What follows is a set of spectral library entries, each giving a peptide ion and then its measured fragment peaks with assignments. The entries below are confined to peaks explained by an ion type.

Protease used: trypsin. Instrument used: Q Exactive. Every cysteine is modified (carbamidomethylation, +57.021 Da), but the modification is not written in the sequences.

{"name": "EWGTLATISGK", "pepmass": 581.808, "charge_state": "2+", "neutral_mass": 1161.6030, "mzs": [159.076,159.092,173.129,183.113,187.144,197.129,201.124,204.134,215.139,288.135,291.167,298.119,404.250,456.186,505.298,576.337,689.419,790.467,847.489], "intensities": [226,255,184,145,169,202,294,287,234,492,836,452,310,330,495,999,576,145,702], "ion": ["int(GT)","imm(W)","int(IS-CO)","int(IS-H2O)","int(TL-CO)","int(TL-H2O)","int(IS)","y2","int(TL)","a2","y3","b2-H2O","y4","b4-H2O","y5","y6","y7","y8","y9"]}
Confidence: 99%

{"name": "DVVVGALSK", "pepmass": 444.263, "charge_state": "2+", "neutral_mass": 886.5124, "mzs": [72.081,84.081,86.097,88.040,129.102,130.086,147.113,157.134,185.128,187.108,201.123,215.102,234.144,242.150,314.172,475.287,574.358,673.423], "intensities": [680,77,999,82,129,38,90,156,36,670,145,331,39,42,39,135,144,208], "ion": ["imm(V)","imm(K-NH3)","imm(L/I)","a1","y1-H2O","y1-NH3","y1","int(AL-CO)","int(AL)","a2","y4-NH3++","b2","y2","int(GAL)","b3","y5","y6","y7"]}
Confidence: 99%

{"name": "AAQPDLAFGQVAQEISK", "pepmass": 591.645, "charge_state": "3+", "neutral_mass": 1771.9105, "mzs": [234.145,271.140,326.171,341.144,397.208,589.303,604.337,667.337,675.373,774.434,959.518], "intensities": [250,154,513,196,186,180,257,260,999,608,198], "ion": ["y2","b3","int(PDL)","int(QPD)","int(PDLA)","y11++","y5","b7","y6","y7","y9"]}
Confidence: 99%

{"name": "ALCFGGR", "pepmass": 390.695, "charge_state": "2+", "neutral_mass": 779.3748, "mzs": [157.134,158.093,175.120,185.129,232.142,289.163,298.633,419.204,436.232,579.239,596.262], "intensities": [993,65,233,229,35,315,45,59,429,52,999], "ion": ["a2","y1-NH3","y1","b2","y2","y3","y5++","y4-NH3","y4","y5-NH3","y5"]}
Confidence: 99%